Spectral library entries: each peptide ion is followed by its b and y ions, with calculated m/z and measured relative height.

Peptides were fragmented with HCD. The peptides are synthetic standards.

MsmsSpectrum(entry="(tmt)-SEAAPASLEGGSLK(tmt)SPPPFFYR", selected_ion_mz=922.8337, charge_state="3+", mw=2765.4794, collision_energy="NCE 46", m_z=np.array([175.119, 243.129, 317.202, 338.182, 446.245, 485.251, 517.282, 588.319, 632.319, 685.372, 729.372, 756.409, 826.425, 843.441, 878.996, 922.512, 923.477, 956.525, 1010.509, 1085.568, 1286.643, 1367.767, 1681.926]), abundance=np.array([0.31, 0.03, 0.31, 0.08, 1.00, 0.06, 0.87, 0.88, 0.03, 0.07, 0.11, 0.16, 0.17, 0.16, 0.01, 0.01, 0.29, 0.03, 0.10, 0.02, 0.01, 0.02, 0.01]), annotation=["y1", "y3^2", "b1", "y2", "b2", "y3", "b3", "b4", "y4", "b5", "y5", "b6", "y6", "b7", "b14^2", "b15^2", "y7", "b8", "y8", "b9", "b12", "y9", "y13"])

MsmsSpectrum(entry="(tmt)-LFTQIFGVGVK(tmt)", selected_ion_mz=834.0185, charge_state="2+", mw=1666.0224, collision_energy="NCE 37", m_z=np.array([343.254, 376.276, 475.344, 490.323, 532.366, 591.370, 631.434, 688.456, 719.429, 832.513, 835.524, 948.608, 979.581, 1036.603, 1076.667, 1135.671, 1177.714, 1192.693, 1291.761, 1324.783]), abundance=np.array([0.97, 0.83, 0.19, 0.55, 0.97, 0.42, 0.24, 0.77, 1.00, 0.62, 0.87, 0.35, 0.30, 0.36, 0.16, 0.26, 0.22, 0.17, 0.09, 0.24]), annotation=["b1", "y1", "y2", "b2", "y3", "b3", "y4", "y5", "b4", "b5", "y6", "y7", "b6", "b7", "y8", "b8", "y9", "b9", "b10", "y10"])

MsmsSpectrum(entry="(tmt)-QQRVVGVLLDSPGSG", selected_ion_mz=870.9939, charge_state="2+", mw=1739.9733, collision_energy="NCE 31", m_z=np.array([163.071, 220.093, 317.146, 358.229, 404.178, 486.287, 498.811, 555.353, 611.895, 632.289, 642.388, 669.409, 712.925, 741.457, 745.373, 761.451, 789.962, 833.478, 840.525, 897.547, 996.615, 1109.699, 1222.783, 1337.810, 1424.842]), abundance=np.array([0.02, 0.02, 0.56, 0.04, 0.14, 0.01, 0.08, 0.13, 0.10, 0.02, 0.02, 1.00, 0.24, 0.02, 0.02, 0.04, 0.09, 0.07, 0.05, 0.02, 0.06, 0.05, 0.04, 0.16, 0.09]), annotation=["y2", "y3", "y4", "b1", "y5", "b2", "b7^2", "b8^2", "b9^2", "y7", "b3", "b10^2", "b11^2", "b4", "y8", "b12^2", "b13^2", "b14^2", "b5", "b6", "b7", "b8", "b9", "b10", "b11"])

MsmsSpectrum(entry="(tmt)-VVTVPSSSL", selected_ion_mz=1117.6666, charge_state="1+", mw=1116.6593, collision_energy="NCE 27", m_z=np.array([329.239, 428.307, 490.251, 529.355, 589.319, 628.423, 812.508, 899.540, 986.572]), abundance=np.array([0.10, 0.16, 0.12, 0.32, 0.02, 1.00, 0.02, 0.03, 0.03]), annotation=["b1", "b2", "y5", "b3", "y6", "b4", "b6", "b7", "b8"])

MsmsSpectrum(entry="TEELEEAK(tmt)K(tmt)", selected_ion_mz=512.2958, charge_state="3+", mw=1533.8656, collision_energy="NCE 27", m_z=np.array([231.098, 360.140, 367.270, 376.276, 402.789, 467.310, 473.224, 531.832, 588.374, 602.267, 652.895, 717.416]), abundance=np.array([0.42, 0.24, 0.12, 0.10, 0.19, 0.34, 0.05, 0.73, 0.66, 0.03, 1.00, 0.06]), annotation=["b2", "b3", "y2^2", "y1", "y3^2", "y4^2", "b4", "y5^2", "y6^2", "b5", "y7^2", "y8^2"])

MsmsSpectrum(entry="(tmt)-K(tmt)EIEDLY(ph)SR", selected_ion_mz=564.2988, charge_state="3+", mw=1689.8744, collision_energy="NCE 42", m_z=np.array([175.119, 262.151, 294.218, 358.739, 415.281, 479.802, 505.181, 537.316, 587.428, 593.858, 618.265, 715.373, 733.292, 758.889, 862.334, 975.418, 1104.461]), abundance=np.array([0.21, 0.05, 0.07, 0.35, 0.09, 0.11, 0.05, 1.00, 0.01, 0.18, 0.31, 0.03, 0.08, 0.07, 0.04, 0.04, 0.01]), annotation=["y1", "y2", "b1^2", "b2^2", "b3^2", "b4^2", "y3", "b5^2", "b1", "b6^2", "y4", "b7^2", "y5", "b8^2", "y6", "y7", "y8"])

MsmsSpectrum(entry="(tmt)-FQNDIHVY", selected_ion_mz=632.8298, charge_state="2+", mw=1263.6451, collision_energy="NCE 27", m_z=np.array([281.150, 418.208, 492.759, 531.293, 542.293, 734.367, 847.451, 984.510]), abundance=np.array([0.03, 0.07, 1.00, 0.07, 0.35, 0.31, 0.41, 0.05]), annotation=["y2", "y3", "b6^2", "y4", "b7^2", "b4", "b5", "b6"])

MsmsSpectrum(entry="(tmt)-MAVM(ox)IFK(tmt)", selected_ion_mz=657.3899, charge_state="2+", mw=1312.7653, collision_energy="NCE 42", m_z=np.array([361.211, 376.276, 432.248, 523.344, 531.316, 636.428, 678.352, 783.464, 791.436]), abundance=np.array([0.82, 0.53, 1.00, 0.49, 0.51, 0.19, 0.08, 0.01, 0.01]), annotation=["b1", "y1", "b2", "y2", "b3", "y3", "b4", "y4", "b5"])

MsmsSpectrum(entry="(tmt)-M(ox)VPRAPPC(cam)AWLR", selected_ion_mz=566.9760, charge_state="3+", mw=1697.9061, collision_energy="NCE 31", m_z=np.array([175.119, 288.203, 365.218, 377.206, 400.736, 401.705, 450.231, 474.282, 476.274, 545.319, 563.801, 577.804]), abundance=np.array([1.00, 0.05, 0.17, 0.10, 0.07, 0.15, 0.48, 0.08, 0.14, 0.21, 0.04, 0.11]), annotation=["y1", "y2", "b4^2", "b1", "b5^2", "y6^2", "y7^2", "y3", "b2", "y4", "y9^2", "b8^2"])

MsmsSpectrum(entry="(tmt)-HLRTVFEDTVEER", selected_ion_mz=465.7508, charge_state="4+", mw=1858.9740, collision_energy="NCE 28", m_z=np.array([175.119, 266.640, 304.162, 317.164, 318.711, 328.538, 367.229, 369.235, 371.552, 409.894, 418.769, 433.204, 443.577, 480.313, 492.303, 532.273, 556.824, 614.338, 633.320, 664.862, 714.396, 748.347]), abundance=np.array([0.17, 0.05, 0.26, 0.01, 0.01, 0.01, 0.03, 0.01, 0.06, 0.07, 0.18, 0.94, 0.10, 0.01, 0.31, 0.34, 0.36, 1.00, 0.09, 0.46, 0.01, 0.04]), annotation=["y1", "y4^2", "y2", "y5^2", "b3^2", "b6^3", "b1", "b4^2", "b7^3", "b8^3", "b5^2", "y3", "b9^3", "b2", "b6^2", "y4", "b7^2", "b8^2", "y5", "b9^2", "b10^2", "y6"])